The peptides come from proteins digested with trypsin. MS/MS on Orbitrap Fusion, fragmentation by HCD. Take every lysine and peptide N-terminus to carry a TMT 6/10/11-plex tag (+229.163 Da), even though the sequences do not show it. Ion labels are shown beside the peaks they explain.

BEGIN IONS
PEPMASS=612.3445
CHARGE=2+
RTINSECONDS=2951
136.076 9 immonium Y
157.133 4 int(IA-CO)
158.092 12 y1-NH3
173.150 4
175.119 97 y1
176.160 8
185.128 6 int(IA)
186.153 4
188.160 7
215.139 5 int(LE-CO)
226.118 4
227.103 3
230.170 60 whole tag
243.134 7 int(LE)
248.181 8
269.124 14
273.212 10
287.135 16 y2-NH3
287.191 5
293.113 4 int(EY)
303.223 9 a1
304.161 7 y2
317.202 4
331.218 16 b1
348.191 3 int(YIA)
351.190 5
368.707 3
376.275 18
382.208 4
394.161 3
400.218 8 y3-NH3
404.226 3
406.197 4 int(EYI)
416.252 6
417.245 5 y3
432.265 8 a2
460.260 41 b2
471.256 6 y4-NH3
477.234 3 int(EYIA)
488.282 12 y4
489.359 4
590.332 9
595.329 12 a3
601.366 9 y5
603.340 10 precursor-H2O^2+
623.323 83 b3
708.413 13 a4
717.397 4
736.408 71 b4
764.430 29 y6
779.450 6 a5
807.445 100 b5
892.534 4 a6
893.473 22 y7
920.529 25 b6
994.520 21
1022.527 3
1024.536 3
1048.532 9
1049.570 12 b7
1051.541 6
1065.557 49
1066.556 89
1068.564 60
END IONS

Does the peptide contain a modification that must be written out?
No, none.

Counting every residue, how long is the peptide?
8 residues in total.

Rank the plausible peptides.
TEYIALER [very strong, 99%]

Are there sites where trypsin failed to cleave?
None.